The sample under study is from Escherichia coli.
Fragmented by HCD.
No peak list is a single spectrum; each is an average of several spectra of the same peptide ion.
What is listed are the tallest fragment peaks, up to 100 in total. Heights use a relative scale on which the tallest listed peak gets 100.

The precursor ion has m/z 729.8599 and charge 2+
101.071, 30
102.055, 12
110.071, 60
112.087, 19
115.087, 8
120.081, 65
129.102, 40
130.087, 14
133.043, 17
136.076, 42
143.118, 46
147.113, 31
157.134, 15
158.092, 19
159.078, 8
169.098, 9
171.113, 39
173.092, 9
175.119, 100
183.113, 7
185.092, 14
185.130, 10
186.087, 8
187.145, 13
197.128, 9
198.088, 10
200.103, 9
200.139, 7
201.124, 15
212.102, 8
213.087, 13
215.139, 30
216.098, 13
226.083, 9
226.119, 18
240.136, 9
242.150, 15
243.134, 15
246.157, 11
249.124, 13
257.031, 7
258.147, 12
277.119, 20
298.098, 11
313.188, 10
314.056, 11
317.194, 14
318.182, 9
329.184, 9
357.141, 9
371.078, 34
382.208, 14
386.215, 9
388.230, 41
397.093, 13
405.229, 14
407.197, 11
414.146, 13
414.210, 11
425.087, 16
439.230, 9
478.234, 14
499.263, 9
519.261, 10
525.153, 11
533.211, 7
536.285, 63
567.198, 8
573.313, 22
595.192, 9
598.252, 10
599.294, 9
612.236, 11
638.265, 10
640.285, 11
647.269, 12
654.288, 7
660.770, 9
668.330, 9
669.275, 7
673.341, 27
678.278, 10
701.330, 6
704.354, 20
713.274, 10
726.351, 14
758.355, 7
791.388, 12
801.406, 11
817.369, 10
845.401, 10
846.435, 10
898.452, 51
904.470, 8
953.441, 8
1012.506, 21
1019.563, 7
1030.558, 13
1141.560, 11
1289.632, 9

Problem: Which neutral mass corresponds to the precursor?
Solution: Result 1457.705 Da; calc: (m/z − 1.00728) × 2.

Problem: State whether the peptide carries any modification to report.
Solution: The answer is no.

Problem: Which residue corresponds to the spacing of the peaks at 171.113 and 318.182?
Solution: The gap equals 147.069 and corresponds to phenylalanine (F), which has a residue mass of 147.068.

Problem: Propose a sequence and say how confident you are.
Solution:
- AVFENPQHPYTR	firm

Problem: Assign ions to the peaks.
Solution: immonium Q (101.071), immonium E (102.055), immonium H (110.071), immonium R-NH3 (112.087), immonium F (120.081), immonium Y (136.076), a2 (143.118), y1-NH3 (158.092), b2 (171.113), y1 (175.119), b3 (318.182), y3 (439.230), y4-NH3 (519.261), y4 (536.285), y5 (673.341), y6 (801.406), y7 (898.452), y8 (1012.506), y9 (1141.560)

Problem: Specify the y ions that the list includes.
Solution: y1, y3, y4, y5, y6, y7, y8 and y9.

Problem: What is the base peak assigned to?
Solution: Ion y1 is the peak at m/z 175.119: the last residue (R), charge 1+.